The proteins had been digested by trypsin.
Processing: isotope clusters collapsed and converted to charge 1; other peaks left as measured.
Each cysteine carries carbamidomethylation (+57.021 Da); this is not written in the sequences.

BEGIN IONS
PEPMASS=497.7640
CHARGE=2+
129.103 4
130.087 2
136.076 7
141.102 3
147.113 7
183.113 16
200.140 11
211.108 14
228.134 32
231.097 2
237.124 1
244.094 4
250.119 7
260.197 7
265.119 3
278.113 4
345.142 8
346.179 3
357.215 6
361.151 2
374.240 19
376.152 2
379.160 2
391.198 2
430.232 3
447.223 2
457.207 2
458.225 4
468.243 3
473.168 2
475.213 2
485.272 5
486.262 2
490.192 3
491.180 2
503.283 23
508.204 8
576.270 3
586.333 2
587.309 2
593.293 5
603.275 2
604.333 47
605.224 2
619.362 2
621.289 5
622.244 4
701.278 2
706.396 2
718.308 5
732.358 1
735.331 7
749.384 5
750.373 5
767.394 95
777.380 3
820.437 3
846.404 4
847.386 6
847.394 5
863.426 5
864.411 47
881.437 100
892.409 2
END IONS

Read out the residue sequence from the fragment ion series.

The precursor m/z of 497.7640 at charge 2+ translates to a neutral mass of 993.513 Da.

The y series is read from the C-terminus and starts from water plus a proton (19.018):
y1 147.113: +128.095 = K
y2 260.197: +113.084 = L/I
y3 374.240: +114.043 = N
y4 503.283: +129.043 = E
y5 604.333: +101.050 = T
y6 767.394: +163.061 = Y
y7 881.437: +114.043 = N
Step from the last y ion to MH+: 113.08 = L/I

Starting from a proton (1.007), the b series reads from the N-terminus:
b2 228.134: +227.127 = a gap that may be A + R, or L/I + N, or Q + V (this step gives no order)
b3 391.198: +163.064 = Y
b5 621.289: +230.091 = a gap that may be E + T, or M + V (this step gives no order)
b6 735.331: +114.042 = N
End of the b ladder to MH+ - H2O: 241.18 = a gap that may be K + L/I (this step gives no order)

So the match is INYTENLK, and its mass works out to 993.513 Da. Caveat: nothing in these steps tells L from I.

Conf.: 95%
Fragment matches: 129.103 y1-H2O; 130.087 y1-NH3; 136.076 imm Y; 147.113 y1; 200.140 a2; 211.108 b2-NH3; 228.134 b2; 231.097 int. TE; 237.124 int. YT-CO; 244.094 int. EN; 250.119 int. NY-CO; 260.197 y2; 265.119 int. YT; 278.113 int. NY; 345.142 int. TEN; 357.215 y3-NH3; 361.151 int. NYT-H2O; 374.240 y3; 379.160 int. NYT; 391.198 b3; 458.225 int. TENL; 485.272 y4-H2O; 503.283 y4; 508.204 int. NYTE; 587.309 y5-NH3; 593.293 a5; 603.275 b5-H2O; 604.333 y5; 621.289 b5; 718.308 b6-NH3; 735.331 b6; 749.384 y6-H2O; 750.373 y6-NH3; 767.394 y6; 863.426 y7-H2O; 864.411 y7-NH3; 881.437 y7